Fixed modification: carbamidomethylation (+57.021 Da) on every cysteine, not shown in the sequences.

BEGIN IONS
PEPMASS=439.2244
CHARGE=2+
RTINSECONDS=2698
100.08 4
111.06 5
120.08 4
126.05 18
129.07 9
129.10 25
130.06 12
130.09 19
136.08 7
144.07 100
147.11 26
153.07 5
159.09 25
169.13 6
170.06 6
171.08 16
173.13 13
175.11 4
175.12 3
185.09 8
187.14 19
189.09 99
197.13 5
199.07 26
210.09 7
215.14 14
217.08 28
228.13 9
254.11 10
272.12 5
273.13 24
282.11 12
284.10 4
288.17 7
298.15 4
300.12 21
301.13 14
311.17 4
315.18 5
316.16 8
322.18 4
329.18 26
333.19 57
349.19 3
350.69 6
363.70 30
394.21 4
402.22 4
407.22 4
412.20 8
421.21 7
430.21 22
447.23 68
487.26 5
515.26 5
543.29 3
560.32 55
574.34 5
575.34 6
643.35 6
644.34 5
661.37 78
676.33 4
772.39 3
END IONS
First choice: DTTLNWK (high, 99%)
Modifications: none
Molecular formula: C39H60N10O13
Precursor error: +0.1 ppm
Intensity explained: 66%
Cleavages seen: 5 of 6
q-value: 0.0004
Protein: Thymidylate kinase (DTYMK, P23919)
Location: 170-176
Neutral mass: 876.434 Da
Peak assignments: 147.11 (y1+) | 333.19 (y2+) | 447.23 (y3+) | 560.32 (y4+) | 661.37 (y5+) | 217.08 (b2+) | 129.10 (y1-H2O+) | 130.09 (y1-NH3+) | 315.18 (y2-H2O+) | 316.16 (y2-NH3+) | 430.21 (y3-NH3+) | 543.29 (y4-NH3+) | 643.35 (y5-H2O+) | 644.34 (y5-NH3+) | 322.18 (y5-H2O++) | 199.07 (b2-H2O+) | 300.12 (b3-H2O+) | 189.09 (a2+) | 187.14 (TL-CO internal) | 197.13 (TL-H2O internal) | 215.14 (TL internal) | 228.13 (LN internal) | 273.13 (NW-CO internal) | 301.13 (NW internal) | 311.17 (TLN-H2O internal) | 329.18 (TLN internal) | 515.26 (TLNW internal) | 159.09 (imm(W))

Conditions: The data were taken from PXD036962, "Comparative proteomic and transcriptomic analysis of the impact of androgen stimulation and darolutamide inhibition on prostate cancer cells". This one is from Homo sapiens. Proteins were proteolysed with trypsin. For these measurements the instrument was Q Exactive Plus and fragmentation was done by HCD.